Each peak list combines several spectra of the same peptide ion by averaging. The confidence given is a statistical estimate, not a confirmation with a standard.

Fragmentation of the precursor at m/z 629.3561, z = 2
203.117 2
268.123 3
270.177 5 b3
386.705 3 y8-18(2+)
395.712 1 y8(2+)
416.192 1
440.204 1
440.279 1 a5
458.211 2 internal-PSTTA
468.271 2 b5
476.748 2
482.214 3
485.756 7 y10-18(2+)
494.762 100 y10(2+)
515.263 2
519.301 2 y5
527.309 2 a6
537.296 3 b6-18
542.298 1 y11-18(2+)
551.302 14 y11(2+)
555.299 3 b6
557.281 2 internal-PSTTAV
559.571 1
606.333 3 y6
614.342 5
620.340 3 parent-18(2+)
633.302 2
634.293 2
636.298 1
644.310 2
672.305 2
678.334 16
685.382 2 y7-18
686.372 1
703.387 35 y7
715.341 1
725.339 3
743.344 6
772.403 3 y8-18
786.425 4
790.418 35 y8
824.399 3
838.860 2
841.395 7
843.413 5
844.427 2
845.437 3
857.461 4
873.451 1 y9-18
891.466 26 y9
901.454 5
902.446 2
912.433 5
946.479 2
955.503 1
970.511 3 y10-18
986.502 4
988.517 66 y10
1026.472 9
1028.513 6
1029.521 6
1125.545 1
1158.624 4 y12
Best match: VGLPTSPSTTAVK
Match probability: 99%
Lower-ranked matches: none
Modified residues: none
Molecular formula: C55H96N14O19
Residues whose order the peaks leave open: T9-K13

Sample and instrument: Sample species: Zea mays. Fragmented using CID.